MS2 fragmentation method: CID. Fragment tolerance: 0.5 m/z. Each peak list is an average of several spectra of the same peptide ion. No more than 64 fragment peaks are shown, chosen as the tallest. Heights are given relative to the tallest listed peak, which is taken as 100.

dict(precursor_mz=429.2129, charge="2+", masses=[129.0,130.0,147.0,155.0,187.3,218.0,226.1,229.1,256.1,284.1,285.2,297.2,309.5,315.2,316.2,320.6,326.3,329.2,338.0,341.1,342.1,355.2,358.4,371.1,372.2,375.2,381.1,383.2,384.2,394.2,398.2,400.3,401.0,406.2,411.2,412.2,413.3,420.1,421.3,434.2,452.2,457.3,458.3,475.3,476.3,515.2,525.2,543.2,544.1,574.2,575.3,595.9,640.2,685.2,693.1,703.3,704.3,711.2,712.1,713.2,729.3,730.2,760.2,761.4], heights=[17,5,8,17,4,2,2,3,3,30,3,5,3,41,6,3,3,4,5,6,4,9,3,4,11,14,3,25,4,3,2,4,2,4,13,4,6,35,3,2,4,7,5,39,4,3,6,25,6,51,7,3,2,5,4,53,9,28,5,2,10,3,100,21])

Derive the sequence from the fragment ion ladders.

The precursor appears at m/z 429.2129 with charge 2+; its neutral mass is 856.411 Da.

Series: y; read from: C-terminus; start: water plus a proton (19.018):
y1 147.0: +128.0 = K/Q
y3 315.2: +168.2 = a gap that could be A + P
y 475.3: +160.1 = a gap that could be C + G
y 574.2: +98.9 = V
y 703.3: +129.1 = E
y 760.2: +56.9 = G
From the last y ion up to MH+: 97.2 = P

b ladder, read from the N-terminal end, beginning with a proton (1.007):
b2 155.0: +154.0 = a gap that could be G + P
b3 284.1: +129.1 = E
b4 383.2: +99.1 = V
b 543.2: +160.0 = a gap that could be C + G
b 640.2: +97.0 = P
b 711.2: +71.0 = A
What is left from the last b ion to MH+ less water: 128.2 = K/Q

Sequence with mass gaps: PGEV{160.0}PA(K/Q).

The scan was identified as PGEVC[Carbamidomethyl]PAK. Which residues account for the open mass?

The gap of 160.0 is C[Carbamidomethyl], calculated 160.031.
Total: 856.411 Da calculated, 856.411 Da from the precursor.

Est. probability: 99%
Fragment annotation:
y(1)-H2O: 129.0
y(1): 147.0
b(2): 155.0
a(3): 256.1
b(3): 284.1
y(3)-H2O: 297.2
y(3): 315.2
a(4): 355.2
b(4): 383.2
b(4) 13C: 384.2
prec-H2O++: 420.1
y(4): 475.3
y(4) 13C: 476.3
a(5): 515.2
b(5)-H2O: 525.2
b(5): 543.2
b(5) 13C: 544.1
y(5): 574.2
y(5) 13C: 575.3
b(6): 640.2
y(6)-H2O: 685.2
y(6): 703.3
y(6) 13C: 704.3
b(7): 711.2
b(7) 13C: 712.1
y(7): 760.2